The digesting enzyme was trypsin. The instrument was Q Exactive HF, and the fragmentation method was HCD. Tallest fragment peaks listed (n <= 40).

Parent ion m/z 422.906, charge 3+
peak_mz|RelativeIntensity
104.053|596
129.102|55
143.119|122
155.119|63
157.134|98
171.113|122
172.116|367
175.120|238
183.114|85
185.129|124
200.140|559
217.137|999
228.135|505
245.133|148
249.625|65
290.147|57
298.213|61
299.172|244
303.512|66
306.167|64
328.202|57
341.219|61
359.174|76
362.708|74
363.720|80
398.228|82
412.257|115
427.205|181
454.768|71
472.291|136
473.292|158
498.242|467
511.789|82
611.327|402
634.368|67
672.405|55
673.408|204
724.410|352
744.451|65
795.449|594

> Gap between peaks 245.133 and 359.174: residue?
Delta = 114.041; match: asparagine (N) (residue mass 114.043).

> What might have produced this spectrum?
{"MLNIALIAHDR": "very strong, 99%"}

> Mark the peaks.
ion	m/z
y1 +R	175.120
y2 +D	290.147
y3 +H	427.205
y4 +A	498.242
y4++	249.625
y5 +I	611.327
y5++	306.167
y6 +L	724.410
y6++	362.708
y7 +A	795.449
y7++	398.228
y8++ +I	454.768
y9++ +N	511.789
b2 +ML	245.133
b3 +N	359.174
a2	217.137
IA-CO internal	157.134
IA internal	185.129
LN-CO internal	200.140
LN internal	228.135
IAL internal	298.213
NIA internal	299.172
LNI internal	341.219
LNIA internal	412.257
imm M	104.053

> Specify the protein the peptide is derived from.
Methylglyoxal synthase (mgsA, A0ABT6THU2, Cohnella hashimotonis), residues 1 to 11.

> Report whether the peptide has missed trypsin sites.
No missed sites.

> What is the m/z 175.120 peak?
m/z 175.120 is due to y1, that is, the last residue (R), charge 1+.